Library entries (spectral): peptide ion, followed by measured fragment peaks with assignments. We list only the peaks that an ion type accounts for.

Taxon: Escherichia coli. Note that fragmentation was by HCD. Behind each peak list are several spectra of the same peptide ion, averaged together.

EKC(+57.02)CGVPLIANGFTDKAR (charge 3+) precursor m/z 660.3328
productMz:120.0819, ab:999, ion:immonium F
productMz:175.1205, ab:256, ion:y1
productMz:324.2304, ab:277, ion:internal-PLI
productMz:374.2546, ab:208, ion:y3
productMz:490.2538, ab:205, ion:y9++
productMz:546.7974, ab:494, ion:y10++
productMz:590.3320, ab:197, ion:y5
productMz:603.3431, ab:155, ion:y11++
productMz:651.8672, ab:638, ion:y12++
productMz:794.4214, ab:354, ion:y7
productMz:908.4634, ab:378, ion:y8
productMz:979.5014, ab:717, ion:y9
productMz:1092.5878, ab:389, ion:y10
Probability correct: 99%

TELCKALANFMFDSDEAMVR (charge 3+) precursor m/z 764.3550
productMz:120.0794, ab:260, ion:immonium F
productMz:175.1168, ab:140, ion:y1
productMz:186.0851, ab:636, ion:internal-AN
productMz:203.1161, ab:108, ion:y3++
productMz:333.1522, ab:552, ion:internal-ANF
productMz:476.2613, ab:123, ion:y4
productMz:605.3020, ab:241, ion:y5
productMz:720.3309, ab:90, ion:y6
productMz:807.3580, ab:444, ion:y7
productMz:922.3832, ab:593, ion:y8
productMz:1069.4493, ab:999, ion:y9
productMz:1200.4875, ab:445, ion:y10
productMz:1347.5558, ab:138, ion:y11
Probability correct: 99%